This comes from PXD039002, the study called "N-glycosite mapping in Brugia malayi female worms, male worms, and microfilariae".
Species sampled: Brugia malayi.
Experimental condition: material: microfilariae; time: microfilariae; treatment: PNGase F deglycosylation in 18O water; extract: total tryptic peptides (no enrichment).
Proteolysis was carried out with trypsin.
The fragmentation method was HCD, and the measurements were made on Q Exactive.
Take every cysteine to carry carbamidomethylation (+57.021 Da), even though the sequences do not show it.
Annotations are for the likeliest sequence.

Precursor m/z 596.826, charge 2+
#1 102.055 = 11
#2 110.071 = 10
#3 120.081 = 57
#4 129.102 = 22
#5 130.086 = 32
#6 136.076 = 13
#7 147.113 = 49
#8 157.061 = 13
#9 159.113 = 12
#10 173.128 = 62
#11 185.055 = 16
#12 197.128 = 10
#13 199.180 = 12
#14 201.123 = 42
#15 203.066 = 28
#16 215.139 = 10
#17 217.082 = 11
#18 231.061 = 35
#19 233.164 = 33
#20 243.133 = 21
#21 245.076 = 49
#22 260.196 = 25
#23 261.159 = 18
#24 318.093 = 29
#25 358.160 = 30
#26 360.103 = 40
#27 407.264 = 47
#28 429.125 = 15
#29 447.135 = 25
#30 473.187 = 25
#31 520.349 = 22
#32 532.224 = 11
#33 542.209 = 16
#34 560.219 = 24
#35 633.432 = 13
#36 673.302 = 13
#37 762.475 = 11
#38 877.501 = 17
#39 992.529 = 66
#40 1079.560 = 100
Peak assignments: 147.11 [y1 +K], 260.20 [y2 +I], 407.26 [y3 +F], 520.35 [y4 +I], 633.43 [y5 +L], 762.48 [y6 +E], 877.50 [y7 +D], 992.53 [y8 +D], 1079.56 [y9 +S], 201.12 [b2 +IS], 560.22 [b5 +DDE], 673.30 [b6 +L], 129.10 [y1-H2O], 130.09 [y1-NH3], 542.21 [b5-H2O], 173.13 [a2], 532.22 [a5], 185.06 [internal SD-H2O], 203.07 [internal SD], 215.14 [internal EL-CO], 217.08 [internal DE-CO], 231.06 [internal DD], 233.16 [internal IF-CO], 243.13 [internal EL], 245.08 [internal DE], 261.16 [internal IF], 318.09 [internal SDD], 358.16 [internal DEL], 360.10 [internal DDE], 447.14 [internal SDDE], 473.19 [internal DDEL], 102.06 [immonium E], 120.08 [immonium F]
Candidate: ISDDELIFIK - 99%
Modifications: none; Formula: C55H89N11O18; Theoretical neutral mass: 1191.6387 Da; Neutral mass: 1191.637 Da; Order not shown by the fragments: none